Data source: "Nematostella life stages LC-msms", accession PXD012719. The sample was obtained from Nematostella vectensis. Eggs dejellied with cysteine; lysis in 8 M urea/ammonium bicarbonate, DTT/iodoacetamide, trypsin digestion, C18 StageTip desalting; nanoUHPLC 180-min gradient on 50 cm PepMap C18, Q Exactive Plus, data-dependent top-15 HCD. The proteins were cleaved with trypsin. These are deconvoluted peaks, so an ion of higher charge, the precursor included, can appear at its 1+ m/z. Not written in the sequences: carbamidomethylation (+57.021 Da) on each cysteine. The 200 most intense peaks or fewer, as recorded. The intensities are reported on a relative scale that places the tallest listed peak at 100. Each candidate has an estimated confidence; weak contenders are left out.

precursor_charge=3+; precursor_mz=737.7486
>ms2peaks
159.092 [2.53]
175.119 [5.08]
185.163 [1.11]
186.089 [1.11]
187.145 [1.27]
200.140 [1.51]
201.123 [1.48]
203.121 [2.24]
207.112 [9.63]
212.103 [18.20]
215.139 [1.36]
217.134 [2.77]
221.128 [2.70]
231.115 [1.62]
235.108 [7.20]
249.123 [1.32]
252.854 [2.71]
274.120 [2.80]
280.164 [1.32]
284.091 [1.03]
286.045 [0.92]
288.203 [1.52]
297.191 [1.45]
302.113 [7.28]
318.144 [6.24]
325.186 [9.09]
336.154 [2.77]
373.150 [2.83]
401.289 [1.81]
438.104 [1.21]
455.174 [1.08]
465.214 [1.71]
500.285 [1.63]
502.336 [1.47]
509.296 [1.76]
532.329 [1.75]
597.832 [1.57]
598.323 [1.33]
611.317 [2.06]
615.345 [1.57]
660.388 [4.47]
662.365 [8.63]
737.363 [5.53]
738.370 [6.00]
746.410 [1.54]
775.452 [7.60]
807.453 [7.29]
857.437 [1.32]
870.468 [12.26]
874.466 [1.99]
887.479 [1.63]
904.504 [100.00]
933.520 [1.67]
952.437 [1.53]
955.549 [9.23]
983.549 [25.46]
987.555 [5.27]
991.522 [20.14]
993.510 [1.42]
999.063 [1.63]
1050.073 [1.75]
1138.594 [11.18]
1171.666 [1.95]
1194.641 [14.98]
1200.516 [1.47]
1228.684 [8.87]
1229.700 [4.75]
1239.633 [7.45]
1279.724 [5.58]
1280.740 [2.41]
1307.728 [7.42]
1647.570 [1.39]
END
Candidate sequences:
1) LTELREQIPNIPFQMLLR | high, 99%
Molecular formula: C100H167N27O27S
Precursor error: -0.3 ppm
Bonds covered: 11 of 17
Protein match: Pyruvate carboxylase (NEMVEDRAFT_v1g178585, A7RIZ1)
Organism: Nematostella vectensis
Measured neutral mass: 2210.224 Da
Fragment matches: 175.119 is y1, 187.145 is a2, 212.103 is internal-PN, 215.139 is b2, 288.203 is y2, 325.186 is internal-IPN, 401.289 is y3, 500.285 is internal-TELR, 509.296 is y8^2, 532.329 is y4, 597.832 is b10^2, 660.388 is y5, 807.453 is y6, 870.468 is b7, 887.479 is y7-NH3, 904.504 is y7, 955.549 is a8, 983.549 is b8, 999.063 is y16^2, 1194.641 is b10, 1228.684 is y10, 1307.728 is b11